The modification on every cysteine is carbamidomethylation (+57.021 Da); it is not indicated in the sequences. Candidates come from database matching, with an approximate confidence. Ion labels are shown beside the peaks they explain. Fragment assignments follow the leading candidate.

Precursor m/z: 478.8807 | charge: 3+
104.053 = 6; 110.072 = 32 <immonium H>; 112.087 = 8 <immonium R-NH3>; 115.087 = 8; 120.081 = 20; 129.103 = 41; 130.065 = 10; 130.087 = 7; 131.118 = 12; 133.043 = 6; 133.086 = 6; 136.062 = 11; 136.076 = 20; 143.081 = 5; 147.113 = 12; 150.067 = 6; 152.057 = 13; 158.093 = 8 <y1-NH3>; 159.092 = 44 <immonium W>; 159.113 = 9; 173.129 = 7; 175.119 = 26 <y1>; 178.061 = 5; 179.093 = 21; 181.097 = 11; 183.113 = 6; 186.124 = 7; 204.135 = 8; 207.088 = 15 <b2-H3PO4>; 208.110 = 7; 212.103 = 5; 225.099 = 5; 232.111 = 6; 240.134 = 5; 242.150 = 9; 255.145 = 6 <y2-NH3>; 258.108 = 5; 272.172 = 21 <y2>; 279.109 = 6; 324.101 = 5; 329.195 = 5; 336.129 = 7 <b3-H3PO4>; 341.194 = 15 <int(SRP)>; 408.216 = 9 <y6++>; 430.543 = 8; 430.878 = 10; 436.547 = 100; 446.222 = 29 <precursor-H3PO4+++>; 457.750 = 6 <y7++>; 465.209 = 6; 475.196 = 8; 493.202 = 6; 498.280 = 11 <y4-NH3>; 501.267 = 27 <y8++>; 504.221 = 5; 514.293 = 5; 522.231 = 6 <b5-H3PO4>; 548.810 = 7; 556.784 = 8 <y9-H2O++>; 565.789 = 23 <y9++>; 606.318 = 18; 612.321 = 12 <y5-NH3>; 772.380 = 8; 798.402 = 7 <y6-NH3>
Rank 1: S(ph)HESVWNSRPR
Reliability: 99%
PTMs: phosphorylation on S1 | Molecular formula: C57H88N21O21P | Calculated monoisotopic mass: 1433.6201 Da | Explained intensity: 39% | Source protein: Small ribosomal subunit protein uS14 (rps-29, Q9C2P2) | Protein positions: 2-12 | Protein's organism: Neurospora crassa

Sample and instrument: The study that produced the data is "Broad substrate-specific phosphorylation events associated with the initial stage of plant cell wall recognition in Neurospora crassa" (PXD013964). Organism(s): Neurospora crassa. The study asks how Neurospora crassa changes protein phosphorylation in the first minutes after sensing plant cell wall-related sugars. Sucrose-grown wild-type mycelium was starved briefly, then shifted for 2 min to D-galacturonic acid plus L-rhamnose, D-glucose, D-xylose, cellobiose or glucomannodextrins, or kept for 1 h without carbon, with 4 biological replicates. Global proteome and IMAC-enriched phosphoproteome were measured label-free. The sample: strain: FGSC 2489; genotype: wild type; medium: Vogel's salts, pre-grown on 2% sucrose; treatment: D-glucose; dose: 2 mM; time: 2 minute; extract: IMAC phosphopeptide enrichment. Digestion protease: trypsin. Acquired on Q Exactive.